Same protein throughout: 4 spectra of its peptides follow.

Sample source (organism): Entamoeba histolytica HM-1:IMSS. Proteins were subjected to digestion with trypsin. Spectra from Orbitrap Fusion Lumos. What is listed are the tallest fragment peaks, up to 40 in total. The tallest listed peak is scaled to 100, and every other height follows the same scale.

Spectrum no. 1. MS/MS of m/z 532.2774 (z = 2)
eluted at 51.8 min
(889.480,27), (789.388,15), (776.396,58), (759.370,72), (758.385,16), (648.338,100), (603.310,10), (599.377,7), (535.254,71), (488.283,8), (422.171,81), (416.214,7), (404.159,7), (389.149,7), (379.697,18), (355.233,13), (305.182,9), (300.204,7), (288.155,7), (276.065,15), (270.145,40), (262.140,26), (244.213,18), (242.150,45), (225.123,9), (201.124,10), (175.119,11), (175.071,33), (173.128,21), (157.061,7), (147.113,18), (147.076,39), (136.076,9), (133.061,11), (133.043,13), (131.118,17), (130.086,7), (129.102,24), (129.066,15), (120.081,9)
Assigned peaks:
129.102	y1-18
130.086	y1-17
133.043	Imm-C(cam)
147.076	a2
147.113	y1
157.061	b2-18
173.128	int. SL-28
175.071	b2
201.124	int. SL
242.150	int. LQ
262.140	y2
270.145	b3-18
276.065	int. C(cam)D
288.155	b3
355.233	int. LQL
379.697	y6-18^2+
389.149	int. LC(cam)D
404.159	y3-18
416.214	b4
422.171	y3
535.254	y4
648.338	y5
758.385	y6-18
759.370	y6-17
776.396	y6
889.480	y7
Proposed peptide: SSLQLLC(cam)DK
Match confidence: secure, 99%
Other candidates: none

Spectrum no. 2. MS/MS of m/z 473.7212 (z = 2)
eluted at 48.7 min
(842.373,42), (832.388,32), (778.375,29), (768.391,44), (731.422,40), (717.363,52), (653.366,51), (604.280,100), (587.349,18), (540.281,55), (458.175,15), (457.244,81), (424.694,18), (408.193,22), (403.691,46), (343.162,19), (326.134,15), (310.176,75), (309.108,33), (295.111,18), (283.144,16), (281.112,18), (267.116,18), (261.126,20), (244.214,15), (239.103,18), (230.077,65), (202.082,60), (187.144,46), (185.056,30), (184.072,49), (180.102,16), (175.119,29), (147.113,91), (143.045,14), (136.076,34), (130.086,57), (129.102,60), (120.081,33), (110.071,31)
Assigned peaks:
120.081	Imm-F
129.102	y1-18
130.086	y1-17
136.076	Imm-Y
147.113	y1
202.082	a2
230.077	b2
261.126	int. LM(ox)
267.116	int. M(ox)F-28
295.111	int. M(ox)F
310.176	y2
326.134	b3-17
343.162	b3
408.193	int. LM(ox)F
457.244	y3
458.175	int. M(ox)FY
540.281	y4-64
604.280	y4
653.366	y5-64
717.363	y5
768.391	y6-64
832.388	y6
Proposed peptide: NDLM(ox)FYK
Match confidence: secure, 99%
Other candidates: none

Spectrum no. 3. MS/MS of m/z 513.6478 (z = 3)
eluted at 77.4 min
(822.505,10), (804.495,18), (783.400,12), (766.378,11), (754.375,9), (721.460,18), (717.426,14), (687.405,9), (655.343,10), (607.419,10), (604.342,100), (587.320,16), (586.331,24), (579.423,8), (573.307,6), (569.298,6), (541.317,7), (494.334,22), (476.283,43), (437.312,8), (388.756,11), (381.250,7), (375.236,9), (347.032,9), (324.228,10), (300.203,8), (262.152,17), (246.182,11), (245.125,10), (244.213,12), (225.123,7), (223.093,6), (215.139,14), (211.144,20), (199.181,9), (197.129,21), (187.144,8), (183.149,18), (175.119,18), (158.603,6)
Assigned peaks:
175.119	y1
183.149	a2
187.144	int. TL-28
197.129	int. TL-18
211.144	b2
215.139	int. TL
245.125	y2-17
262.152	y2
324.228	b3
375.236	y3
381.250	int. PIIG
437.312	b4
476.283	y4
494.334	b5
579.423	a6
586.331	y5-18
587.320	y5-17
604.342	y5
607.419	b6
717.426	y6
721.460	b7
804.495	b8-18
822.505	b8
Proposed peptide: IPIIGINTLQTISR
Match confidence: secure, 99%
Other candidates: none

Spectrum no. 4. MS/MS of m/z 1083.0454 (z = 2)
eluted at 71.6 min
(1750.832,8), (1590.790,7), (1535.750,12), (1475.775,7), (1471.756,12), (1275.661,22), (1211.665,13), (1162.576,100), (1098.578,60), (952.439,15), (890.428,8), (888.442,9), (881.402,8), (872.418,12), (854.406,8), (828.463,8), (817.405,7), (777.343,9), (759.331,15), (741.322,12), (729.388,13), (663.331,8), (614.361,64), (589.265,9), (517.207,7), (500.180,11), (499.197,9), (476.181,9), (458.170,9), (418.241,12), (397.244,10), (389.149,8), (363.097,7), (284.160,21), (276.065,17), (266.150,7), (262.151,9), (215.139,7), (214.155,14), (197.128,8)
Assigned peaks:
197.128	b2-18
215.139	b2
276.065	int. C(cam)D
284.160	b3-18
363.097	int. C(cam)DS
389.149	int. IC(cam)D
397.244	b4-18
476.181	int. SIC(cam)D
663.331	y6
729.388	y14-18^2+
759.331	b7-18
777.343	b7
817.405	y8-64
872.418	b8-18
881.402	y8
888.442	y9-64
890.428	b8
952.439	y9
1098.578	y11-64
1162.576	y11
1211.665	y12-64
1275.661	y12
1475.775	y14
1590.790	y15
1750.832	y16
Proposed peptide: ITSIC(cam)DSLLPIAAM(ox)NTETAK
Match confidence: secure, 99%
Other candidates: none

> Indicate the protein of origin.
Glycosyltransferase, putative (EHI_085980, C4M353).

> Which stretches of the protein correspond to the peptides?
NDLMFYK (101-107), ITSICDSLLPIAAMNTETAK (476-495), IPIIGINTLQTISR (859-872), SSLQLLCDK (1010-1018).

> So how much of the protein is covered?
The covered part amounts to 50 of 1375 residues (4%).